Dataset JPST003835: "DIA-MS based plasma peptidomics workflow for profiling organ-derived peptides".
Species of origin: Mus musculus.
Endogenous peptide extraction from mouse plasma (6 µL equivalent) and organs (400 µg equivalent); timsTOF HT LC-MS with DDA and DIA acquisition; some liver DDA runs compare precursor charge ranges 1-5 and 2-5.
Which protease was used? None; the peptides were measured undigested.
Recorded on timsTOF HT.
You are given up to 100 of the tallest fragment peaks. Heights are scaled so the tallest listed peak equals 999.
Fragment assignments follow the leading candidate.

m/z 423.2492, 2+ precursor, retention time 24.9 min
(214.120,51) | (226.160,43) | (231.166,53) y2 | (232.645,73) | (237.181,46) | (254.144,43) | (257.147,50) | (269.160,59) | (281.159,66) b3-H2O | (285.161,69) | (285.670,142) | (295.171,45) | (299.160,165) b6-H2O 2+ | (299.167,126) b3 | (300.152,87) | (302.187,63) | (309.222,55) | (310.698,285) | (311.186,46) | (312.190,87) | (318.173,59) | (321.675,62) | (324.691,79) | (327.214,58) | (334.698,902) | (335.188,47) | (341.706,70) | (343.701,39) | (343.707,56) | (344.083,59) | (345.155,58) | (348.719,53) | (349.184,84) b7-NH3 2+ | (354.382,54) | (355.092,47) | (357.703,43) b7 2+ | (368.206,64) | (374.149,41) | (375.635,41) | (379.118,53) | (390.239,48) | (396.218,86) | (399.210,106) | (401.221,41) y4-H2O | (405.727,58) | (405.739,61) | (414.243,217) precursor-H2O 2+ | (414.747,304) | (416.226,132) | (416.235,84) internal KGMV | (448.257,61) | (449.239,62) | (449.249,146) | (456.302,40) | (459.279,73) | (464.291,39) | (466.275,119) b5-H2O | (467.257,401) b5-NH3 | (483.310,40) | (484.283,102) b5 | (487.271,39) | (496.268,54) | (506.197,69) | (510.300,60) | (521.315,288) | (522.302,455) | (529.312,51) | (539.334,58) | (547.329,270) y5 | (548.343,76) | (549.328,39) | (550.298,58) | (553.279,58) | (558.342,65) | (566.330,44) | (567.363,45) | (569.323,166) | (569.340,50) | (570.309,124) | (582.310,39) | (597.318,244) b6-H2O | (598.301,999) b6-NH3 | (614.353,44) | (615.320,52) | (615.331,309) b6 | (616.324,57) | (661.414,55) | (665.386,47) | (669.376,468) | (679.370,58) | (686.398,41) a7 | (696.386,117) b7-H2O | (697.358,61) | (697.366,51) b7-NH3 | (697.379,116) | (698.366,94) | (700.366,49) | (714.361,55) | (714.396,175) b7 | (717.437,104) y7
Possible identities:
  QGIKGMVL - 0.95
Calculated mass: 844.4841 Da; Matched intensity: 34%; Taxon: Mus musculus